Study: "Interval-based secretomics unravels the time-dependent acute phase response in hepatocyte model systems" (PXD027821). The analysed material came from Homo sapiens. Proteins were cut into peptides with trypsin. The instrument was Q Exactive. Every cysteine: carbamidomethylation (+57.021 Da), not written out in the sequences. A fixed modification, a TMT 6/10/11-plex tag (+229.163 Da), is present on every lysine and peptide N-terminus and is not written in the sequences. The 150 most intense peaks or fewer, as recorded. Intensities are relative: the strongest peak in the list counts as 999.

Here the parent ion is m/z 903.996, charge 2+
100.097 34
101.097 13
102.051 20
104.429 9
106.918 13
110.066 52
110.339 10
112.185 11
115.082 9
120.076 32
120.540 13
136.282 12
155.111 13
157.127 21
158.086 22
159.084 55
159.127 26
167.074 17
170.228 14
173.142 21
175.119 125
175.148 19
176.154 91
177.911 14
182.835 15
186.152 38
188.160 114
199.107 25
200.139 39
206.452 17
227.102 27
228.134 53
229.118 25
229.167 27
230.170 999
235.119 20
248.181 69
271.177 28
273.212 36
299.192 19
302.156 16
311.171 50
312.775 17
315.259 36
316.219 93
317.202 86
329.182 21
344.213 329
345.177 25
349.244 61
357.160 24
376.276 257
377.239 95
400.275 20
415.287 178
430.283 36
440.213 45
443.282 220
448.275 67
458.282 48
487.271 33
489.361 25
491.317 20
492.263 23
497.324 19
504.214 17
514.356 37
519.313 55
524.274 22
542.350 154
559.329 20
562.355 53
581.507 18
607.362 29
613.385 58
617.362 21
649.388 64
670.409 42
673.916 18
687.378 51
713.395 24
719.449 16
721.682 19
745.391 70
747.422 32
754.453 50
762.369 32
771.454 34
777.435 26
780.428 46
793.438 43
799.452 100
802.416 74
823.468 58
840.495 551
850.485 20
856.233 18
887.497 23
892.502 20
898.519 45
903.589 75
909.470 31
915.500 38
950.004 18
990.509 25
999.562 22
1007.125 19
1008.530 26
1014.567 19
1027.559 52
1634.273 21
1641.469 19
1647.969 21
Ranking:
- NVVAGEVEMSWK (high, 99%)
Modifications: only the fixed ones
Formula: C75[13C]8H133N17[15N]2O23S
Monoisotopic mass: 1805.9752 Da
Intensity explained: 45%
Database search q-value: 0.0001
Organism: Homo sapiens
Precursor neutral mass: 1805.977 Da
Order not fixed by the main ion series: none
Labelled peaks:
230.170 → intact tag
344.213 → b1
376.276 → y1
443.282 → b2
415.287 → a2
542.350 → b3
799.452 → b6
316.219 → a1
649.388 → y3
613.385 → b4
562.355 → y2
228.134 → internal VAG
1027.559 → b8
780.428 → y4
898.519 → b7
670.409 → b5
514.356 → a3
771.454 → a6
909.470 → y5
1008.530 → y6
999.562 → a8